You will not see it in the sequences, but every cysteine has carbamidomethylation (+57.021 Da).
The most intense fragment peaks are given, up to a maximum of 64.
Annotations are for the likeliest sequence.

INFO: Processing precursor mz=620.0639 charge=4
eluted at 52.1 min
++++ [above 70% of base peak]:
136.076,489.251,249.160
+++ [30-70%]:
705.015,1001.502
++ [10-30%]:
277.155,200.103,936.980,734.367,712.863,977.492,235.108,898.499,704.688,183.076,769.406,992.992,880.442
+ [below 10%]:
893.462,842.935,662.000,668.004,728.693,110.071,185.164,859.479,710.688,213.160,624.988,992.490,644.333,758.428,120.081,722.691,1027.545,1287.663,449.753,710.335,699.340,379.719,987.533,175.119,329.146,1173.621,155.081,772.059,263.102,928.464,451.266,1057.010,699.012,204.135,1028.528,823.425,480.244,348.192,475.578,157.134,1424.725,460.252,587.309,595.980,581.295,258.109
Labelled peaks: {"y1": 175.12, "y3": 451.27, "y6": 758.43, "y6(2+)": 379.72, "y7": 859.48, "y8": 987.53, "y9": 1173.62, "y9(2+)": 587.31, "y10": 1287.66, "y10(2+)": 644.33, "y11": 1424.73, "y11(2+)": 712.86, "y11(3+)": 475.58, "y12(2+)": 769.41, "y13(2+)": 842.94, "y14(2+)": 893.46, "y14(3+)": 595.98, "y15(2+)": 936.98, "y15(3+)": 624.99, "y16(2+)": 1001.50, "y16(3+)": 668.00, "y17(3+)": 710.69, "y18(3+)": 734.37, "y19(3+)": 772.06, "b2": 277.16, "b3": 348.19, "y15-17(2+)": 928.46, "y16-18(2+)": 992.49, "y16-17(2+)": 992.99, "y17-17(2+)": 1057.01, "a2": 249.16, "internal AQ": 200.10, "internal QE": 258.11, "internal AQE": 329.15, "imm(H)": 110.07, "imm(F)": 120.08, "imm(Y)": 136.08}
Candidate sequences:
  YLAQESTFLHNWQTHGIYLR (confidence 99%)
Mods: none | Theoretical neutral mass: 2476.2288 Da | Error: -0.9 ppm | Bond coverage: 16 of 19 | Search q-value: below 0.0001 | Precursor neutral mass: 2476.226 Da | Order taken from the database: H15-I17, Y18-L19
Likely interfering peptide: DFPGIETFEGK (2+, m/z 620.30): y2 204.14, b2 263.10, y4 480.24, y5 581.30, y6 710.34, y7 823.43, y8 880.44, y9 977.49

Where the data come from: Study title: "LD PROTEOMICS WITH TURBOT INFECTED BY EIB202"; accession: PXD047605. Sampled organism(s): Scophthalmus maximus. Experimental condition: material: liver lipid droplets; time: 48 hours post-injection; treatment: PBS injection (control). Digestion protease: trypsin. Which instrument and fragmentation? Q Exactive HF and HCD.